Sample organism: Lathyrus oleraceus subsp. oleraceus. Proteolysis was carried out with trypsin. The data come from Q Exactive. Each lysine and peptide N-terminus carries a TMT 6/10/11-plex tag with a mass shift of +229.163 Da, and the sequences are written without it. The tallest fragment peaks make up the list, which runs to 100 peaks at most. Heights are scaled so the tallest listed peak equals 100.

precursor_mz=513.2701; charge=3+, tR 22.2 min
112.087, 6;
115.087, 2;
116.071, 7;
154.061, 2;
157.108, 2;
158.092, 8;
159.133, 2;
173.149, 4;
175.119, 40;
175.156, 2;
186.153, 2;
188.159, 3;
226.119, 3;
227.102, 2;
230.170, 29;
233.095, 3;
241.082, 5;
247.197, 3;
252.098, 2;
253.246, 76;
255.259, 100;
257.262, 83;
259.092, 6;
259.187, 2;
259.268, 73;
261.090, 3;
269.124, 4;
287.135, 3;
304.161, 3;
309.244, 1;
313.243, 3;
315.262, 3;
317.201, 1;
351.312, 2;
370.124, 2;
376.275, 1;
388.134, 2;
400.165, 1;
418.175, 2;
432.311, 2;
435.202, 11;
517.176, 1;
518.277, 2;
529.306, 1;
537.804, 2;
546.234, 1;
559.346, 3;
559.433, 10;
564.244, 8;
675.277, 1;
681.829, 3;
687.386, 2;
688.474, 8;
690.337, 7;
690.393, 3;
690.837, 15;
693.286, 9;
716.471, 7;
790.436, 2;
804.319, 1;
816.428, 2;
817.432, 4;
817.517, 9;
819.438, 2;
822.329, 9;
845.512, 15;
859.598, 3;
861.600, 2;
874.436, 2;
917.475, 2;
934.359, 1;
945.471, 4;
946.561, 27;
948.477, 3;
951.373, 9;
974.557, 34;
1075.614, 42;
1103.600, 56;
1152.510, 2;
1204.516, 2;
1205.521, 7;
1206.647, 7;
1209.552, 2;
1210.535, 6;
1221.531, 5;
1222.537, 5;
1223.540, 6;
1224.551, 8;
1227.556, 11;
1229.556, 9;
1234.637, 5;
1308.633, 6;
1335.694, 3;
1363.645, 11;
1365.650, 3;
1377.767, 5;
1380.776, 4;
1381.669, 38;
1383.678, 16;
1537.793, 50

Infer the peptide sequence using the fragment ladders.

Given a precursor m/z of 513.2701 and a charge of 3+, the neutral mass equals 1536.788 Da.

y ladder, starting at 19.018 for water plus a proton, read from the C-terminus:
y1 175.119: +156.101 = R
y2 304.161: +129.042 = E
y3 435.202: +131.041 = M
y4 564.244: +129.042 = E
y5 693.286: +129.042 = E
y6 822.329: +129.043 = E
y7 951.373: +129.044 = E
Delta mass, final y ion to intact peptide (MH+): 586.42 = K(+229.16) with the terminal +229.16

The b series is read from the N-terminus and starts from a proton (1.007):
b2 716.471: +715.464 = tentatively E + K(+229.16), after taking off the terminal +229.16, order unknown
b3 845.512: +129.041 = E
b4 974.557: +129.045 = E
b5 1103.600: +129.043 = E
b6 1234.637: +131.037 = M
Last b ion to MH+ minus water: 285.15 = tentatively E + R, or V + W, order unknown

The sequence assigned to this spectrum is KEEEEMER, and its computed mass is 1536.786 Da.

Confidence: 0.99
Peak labels: 112.09 [immonium R-NH3], 157.11 [y1-H2O], 158.09 [y1-NH3], 175.12 [y1], 230.17 [cleaved tag], 287.14 [y2-NH3], 304.16 [y2], 370.12 [int(EEE-H2O)], 388.13 [int(EEE)], 418.18 [y3-NH3], 435.20 [y3], 517.18 [int(EEEE)], 546.23 [y4-H2O], 559.43 [a1], 564.24 [y4], 675.28 [y5-H2O], 688.47 [a2], 693.29 [y5], 716.47 [b2], 804.32 [y6-H2O], 817.52 [a3], 822.33 [y6], 845.51 [b3], 946.56 [a4], 951.37 [y7], 974.56 [b4], 1103.60 [b5], 1206.65 [a6], 1234.64 [b6], 1537.79 [prec]